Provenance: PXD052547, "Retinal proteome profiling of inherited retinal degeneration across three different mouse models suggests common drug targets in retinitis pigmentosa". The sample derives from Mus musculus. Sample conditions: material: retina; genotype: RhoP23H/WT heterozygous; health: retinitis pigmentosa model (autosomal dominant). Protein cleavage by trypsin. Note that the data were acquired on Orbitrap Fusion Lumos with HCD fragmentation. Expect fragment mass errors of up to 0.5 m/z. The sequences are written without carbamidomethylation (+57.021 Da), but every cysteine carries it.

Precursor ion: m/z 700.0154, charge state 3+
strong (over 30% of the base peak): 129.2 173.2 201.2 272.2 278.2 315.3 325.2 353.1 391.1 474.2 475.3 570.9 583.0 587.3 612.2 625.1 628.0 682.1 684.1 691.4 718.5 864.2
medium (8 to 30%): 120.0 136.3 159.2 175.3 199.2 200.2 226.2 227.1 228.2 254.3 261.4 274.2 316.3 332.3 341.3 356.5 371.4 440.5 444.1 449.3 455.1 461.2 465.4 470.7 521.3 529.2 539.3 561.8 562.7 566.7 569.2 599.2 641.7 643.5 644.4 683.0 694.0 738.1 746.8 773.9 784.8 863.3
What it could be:
* EAAVSASDILQESAIHCPAK isolated at M+1	0.90
Chemical formula: C88H145N25O32S | Monoisotopic mass: 2096.0208 Da | Explained intensity: 23%
Annotation: b3 272.2, b2 201.2, a2 173.2, y3 315.3, y1-H2O 129.2, y10++ 570.9, y4 475.3, y12++ 684.1, y5 612.2, y16++ 864.2, p-H2O+++ 694.0, b6 529.2